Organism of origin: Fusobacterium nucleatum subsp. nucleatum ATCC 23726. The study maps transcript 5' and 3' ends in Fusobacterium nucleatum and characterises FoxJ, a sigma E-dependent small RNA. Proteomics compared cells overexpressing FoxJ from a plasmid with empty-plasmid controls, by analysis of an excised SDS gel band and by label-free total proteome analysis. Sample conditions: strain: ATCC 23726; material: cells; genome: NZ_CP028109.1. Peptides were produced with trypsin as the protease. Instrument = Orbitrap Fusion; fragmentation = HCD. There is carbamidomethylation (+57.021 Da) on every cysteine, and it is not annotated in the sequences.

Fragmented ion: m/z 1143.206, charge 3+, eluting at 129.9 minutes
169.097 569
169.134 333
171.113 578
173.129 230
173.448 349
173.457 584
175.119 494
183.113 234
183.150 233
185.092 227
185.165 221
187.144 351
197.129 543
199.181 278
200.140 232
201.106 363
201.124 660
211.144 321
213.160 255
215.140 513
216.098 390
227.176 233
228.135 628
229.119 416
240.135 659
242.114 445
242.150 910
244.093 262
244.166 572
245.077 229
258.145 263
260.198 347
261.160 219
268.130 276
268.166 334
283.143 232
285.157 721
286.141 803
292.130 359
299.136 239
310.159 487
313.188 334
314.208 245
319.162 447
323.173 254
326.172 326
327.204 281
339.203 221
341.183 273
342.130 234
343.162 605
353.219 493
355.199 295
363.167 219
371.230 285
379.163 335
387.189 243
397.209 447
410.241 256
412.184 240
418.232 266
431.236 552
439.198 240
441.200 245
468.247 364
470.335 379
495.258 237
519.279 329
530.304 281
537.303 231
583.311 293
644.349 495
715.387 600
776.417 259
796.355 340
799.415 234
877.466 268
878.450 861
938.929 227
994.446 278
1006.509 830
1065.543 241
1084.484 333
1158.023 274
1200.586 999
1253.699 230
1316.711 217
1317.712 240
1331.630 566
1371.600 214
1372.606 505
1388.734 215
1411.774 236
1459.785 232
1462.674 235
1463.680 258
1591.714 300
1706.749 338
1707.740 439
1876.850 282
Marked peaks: 175.119 = y1+ +R, 431.236 = y3+ +QQ, 530.304 = y4+ +V, 644.349 = y5+ +N, 715.387 = y6+ +A, 878.450 = y7+ +Y, 1006.509 = y8+ +Q, 1200.586 = y10+ +GH, 1331.630 = y11+ +M, 1462.674 = y12+ +M, 1591.714 = y13+ +E, 796.355 = y13++, 1706.749 = y14+ +D, 228.135 = b2+ +LN, 285.157 = b3+ +G, 268.130 = b3-NH3+, 200.140 = a2+, 363.167 = int. YQA, 439.198 = int. FYQ, 1463.680 = y12+ isotope, 1707.740 = y14+ isotope
ID: LNGIGNNESVLFYQATDEMMGHQYANVQQR - good, 90%
Formula: C146H223N43O49S2; Theoretical neutral mass: 3426.5721 Da; Cleavages seen: 14 of 29; Protein's organism: Fusobacterium nucleatum; Precursor neutral mass: 3426.596 Da; Order not shown by the fragments: L1-N2, I4-T16, G21-H22